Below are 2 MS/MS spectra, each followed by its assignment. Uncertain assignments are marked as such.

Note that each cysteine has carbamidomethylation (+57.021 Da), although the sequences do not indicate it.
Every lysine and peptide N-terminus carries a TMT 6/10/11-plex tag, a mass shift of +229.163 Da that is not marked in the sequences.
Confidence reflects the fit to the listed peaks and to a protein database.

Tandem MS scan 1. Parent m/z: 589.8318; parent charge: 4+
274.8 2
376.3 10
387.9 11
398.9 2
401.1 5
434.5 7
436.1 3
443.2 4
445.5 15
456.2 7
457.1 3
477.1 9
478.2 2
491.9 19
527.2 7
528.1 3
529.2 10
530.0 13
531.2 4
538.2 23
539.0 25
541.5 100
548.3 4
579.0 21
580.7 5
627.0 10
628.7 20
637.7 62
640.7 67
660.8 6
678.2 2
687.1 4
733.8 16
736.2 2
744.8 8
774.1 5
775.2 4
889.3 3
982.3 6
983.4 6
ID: IIPGADADVVVWDPEATK selected as M+2
Estimated confidence: confident
Theoretical neutral mass: 2353.2935 Da | Intensity explained: 74%
Annotation:
b(9) 2+	541.5
b(11) 2+	640.7
y(9) 2+	637.7
y(7) 2+	538.2
y(9)-NH3 2+ or y(9)-H2O 2+	628.7
b(8) 2+	491.9
b(12) 2+	733.8
y(6) 2+	445.5
y(5) 2+	387.9
y(1)	376.3
y(2)	477.1
y(11) 2+	744.8
b(2)	456.2
b(8)	982.3
y(5)	774.1
y(10) 2+	687.1
y(3)	548.3
y(6)	889.3
y(3) 2+	274.8
y(2) isotope	478.2

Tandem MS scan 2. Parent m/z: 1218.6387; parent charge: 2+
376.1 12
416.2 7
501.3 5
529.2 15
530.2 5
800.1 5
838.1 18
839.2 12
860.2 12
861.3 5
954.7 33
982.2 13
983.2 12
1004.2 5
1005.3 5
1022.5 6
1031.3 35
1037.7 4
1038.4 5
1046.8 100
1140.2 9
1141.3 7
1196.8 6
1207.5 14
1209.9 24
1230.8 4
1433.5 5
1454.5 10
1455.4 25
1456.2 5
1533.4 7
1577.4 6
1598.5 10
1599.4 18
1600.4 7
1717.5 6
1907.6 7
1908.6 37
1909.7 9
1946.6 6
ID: DAIPENLPPLTADFAEDK and a sodium ion in place of a proton (+21.982 Da), position not fixed by the fragments
Estimated confidence: unlikely
Annotation:
y(17) 2+	1046.8
y(15) 2+	954.7
b(3)	529.2
b(7)	982.2
y(5)	860.2
y(1)	376.1
y(11)	1454.5
b(2)	416.2
y(15)	1907.6
a(3)	501.3
y(5) isotope	861.3
b(3) isotope	530.2

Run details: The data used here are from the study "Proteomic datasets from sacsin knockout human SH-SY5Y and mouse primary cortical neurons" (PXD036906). The sample is from Mus musculus. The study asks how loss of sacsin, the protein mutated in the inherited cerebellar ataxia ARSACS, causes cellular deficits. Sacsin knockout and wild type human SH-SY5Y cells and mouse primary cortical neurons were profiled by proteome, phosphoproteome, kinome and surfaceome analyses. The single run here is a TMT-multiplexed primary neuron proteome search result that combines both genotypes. Protease: trypsin. Spectra were acquired by CID fragmentation. Fragment masses are of low resolution, good to about 0.5 m/z.